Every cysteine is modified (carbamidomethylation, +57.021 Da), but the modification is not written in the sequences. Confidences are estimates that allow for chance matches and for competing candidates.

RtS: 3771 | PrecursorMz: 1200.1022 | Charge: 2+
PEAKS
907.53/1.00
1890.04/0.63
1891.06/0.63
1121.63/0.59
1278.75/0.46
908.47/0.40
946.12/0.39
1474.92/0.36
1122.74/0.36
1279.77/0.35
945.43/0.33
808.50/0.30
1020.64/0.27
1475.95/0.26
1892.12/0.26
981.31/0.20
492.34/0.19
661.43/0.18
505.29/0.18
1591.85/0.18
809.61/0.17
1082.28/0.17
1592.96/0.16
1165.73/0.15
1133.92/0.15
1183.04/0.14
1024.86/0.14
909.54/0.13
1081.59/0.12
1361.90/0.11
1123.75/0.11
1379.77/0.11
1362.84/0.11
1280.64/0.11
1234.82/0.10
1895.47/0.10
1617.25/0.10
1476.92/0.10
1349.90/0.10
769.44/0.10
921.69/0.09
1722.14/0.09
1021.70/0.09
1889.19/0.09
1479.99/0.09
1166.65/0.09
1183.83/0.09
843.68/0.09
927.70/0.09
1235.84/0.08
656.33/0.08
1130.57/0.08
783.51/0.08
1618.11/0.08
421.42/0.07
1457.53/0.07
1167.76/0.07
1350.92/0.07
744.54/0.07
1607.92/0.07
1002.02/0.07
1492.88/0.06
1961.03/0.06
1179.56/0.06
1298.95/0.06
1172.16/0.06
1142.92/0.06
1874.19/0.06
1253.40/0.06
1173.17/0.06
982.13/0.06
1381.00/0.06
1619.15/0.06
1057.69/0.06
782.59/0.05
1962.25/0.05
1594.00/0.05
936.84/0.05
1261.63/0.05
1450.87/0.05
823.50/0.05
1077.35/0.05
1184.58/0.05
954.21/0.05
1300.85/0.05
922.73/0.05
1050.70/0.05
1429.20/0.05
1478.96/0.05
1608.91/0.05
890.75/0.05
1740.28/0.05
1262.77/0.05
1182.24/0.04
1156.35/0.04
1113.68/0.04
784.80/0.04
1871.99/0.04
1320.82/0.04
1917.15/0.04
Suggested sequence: [Delta:H(2)C(2)]-VIISAPANEEDITIVM[Oxidation]GVNEDK
ID confidence: strong
Also possible: n/a
Modifications: an acetaldehyde adduct on the N-terminus and oxidation on M16
Error: -1.6 ppm
Backbone bonds with an ion: 13 of 21
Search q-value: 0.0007
Protein match: Glyceraldehyde-3-phosphate dehydrogenase 1 (gapA, P09124)
Taxon: Bacillus subtilis
Peak labels: y4 505.29 | y6 661.43 | y7 808.50 | y8 907.53 | y9 1020.64 | y10 1121.63 | y11 1234.82 | y12 1349.90 | y13 1478.96 | y14 1607.92 | y17 1890.04 | y17++ 945.43 | y18 1961.03 | y18++ 981.31 | y19++ 1024.86 | b9 921.69 | b10 1050.70 | b11 1165.73 | b12 1278.75 | b13 1379.77 | b14 1492.88 | b15 1591.85 | y17-H2O 1871.99 | b4-H2O 421.42 | b5-H2O 492.34 | b13-H2O 1361.90 | b14-H2O 1474.92 | y7 13C 809.61 | y8 13C 908.47 | b9 13C 922.73 | y9 13C 1021.70 | y10 13C 1122.74 | b11 13C 1166.65 | y11 13C 1235.84 | b12 13C 1279.77 | y12 13C 1350.92 | b13-H2O 13C 1362.84 | b14-H2O 13C 1475.95 | b15 13C 1592.96 | y14 13C 1608.91 | y17 13C 1891.06

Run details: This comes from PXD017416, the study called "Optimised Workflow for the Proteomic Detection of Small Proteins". The sample derives from Bacillus subtilis subsp. subtilis str. 168. Sample details: strain: 168 trp+; material: cells (intracellular proteins); extract: Lys-C digest; method: LTQ Orbitrap Elite, CID. The method of fragmentation was CID. Fragment masses are of low resolution, good to about 0.5 m/z.